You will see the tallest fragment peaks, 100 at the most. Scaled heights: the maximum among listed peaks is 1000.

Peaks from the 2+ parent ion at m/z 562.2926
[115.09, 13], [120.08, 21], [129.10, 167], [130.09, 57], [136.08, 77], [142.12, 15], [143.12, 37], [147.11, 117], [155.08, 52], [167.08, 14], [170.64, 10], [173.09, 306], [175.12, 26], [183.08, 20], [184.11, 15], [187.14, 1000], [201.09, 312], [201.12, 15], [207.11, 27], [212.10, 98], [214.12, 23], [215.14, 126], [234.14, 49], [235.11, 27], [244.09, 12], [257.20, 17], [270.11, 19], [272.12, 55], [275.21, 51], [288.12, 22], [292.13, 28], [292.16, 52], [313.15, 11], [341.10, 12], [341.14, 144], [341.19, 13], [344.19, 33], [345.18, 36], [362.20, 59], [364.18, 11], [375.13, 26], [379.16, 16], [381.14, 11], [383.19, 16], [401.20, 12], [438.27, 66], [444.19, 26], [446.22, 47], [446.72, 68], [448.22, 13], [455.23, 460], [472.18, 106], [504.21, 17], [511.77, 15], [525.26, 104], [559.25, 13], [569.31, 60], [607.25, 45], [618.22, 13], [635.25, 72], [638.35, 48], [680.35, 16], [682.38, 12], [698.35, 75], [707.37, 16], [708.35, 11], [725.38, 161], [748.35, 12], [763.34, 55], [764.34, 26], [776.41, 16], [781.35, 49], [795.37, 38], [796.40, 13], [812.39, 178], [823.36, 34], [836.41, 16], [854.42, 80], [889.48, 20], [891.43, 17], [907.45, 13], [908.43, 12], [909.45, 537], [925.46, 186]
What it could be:
#1 TLPNEMYKK, secure
Calculated monoisotopic mass: 1122.5743 Da
Precursor error: -3.3 ppm
Bond coverage: 8 of 8
Peak labels: 129.10 (y1-H2O) | 130.09 (y1-NH3) | 136.08 (imm Y) | 147.11 (y1) | 184.11 (internal PN-CO) | 187.14 (a2) | 212.10 (internal PN) | 215.14 (b2) | 244.09 (internal NE) | 257.20 (y2-H2O) | 275.21 (y2) | 292.16 (internal YK) | 341.14 (internal PNE) | 375.13 (internal NEM) | 438.27 (y3) | 446.22 (y7-H2O++) | 446.72 (y7-NH3++) | 455.23 (y7++) | 472.18 (internal PNEM) | 511.77 (y8++) | 569.31 (y4) | 635.25 (internal PNEMY) | 680.35 (y5-H2O) | 698.35 (y5) | 763.34 (internal PNEMYK) | 795.37 (y6-NH3) | 812.39 (y6) | 891.43 (y7-H2O) | 909.45 (y7)
Likely also present: AEAESLYQSK, charge 2, m/z 563.27; its peaks: 201.09 (b2) | 234.14 (y2) | 272.12 (b3) | 362.20 (y3) | 525.26 (y4) | 638.35 (y5) | 725.38 (y6) | 854.42 (y7) | 925.46 (y8)

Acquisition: The protease here was trypsin. Setup: Orbitrap Exploris 480, HCD.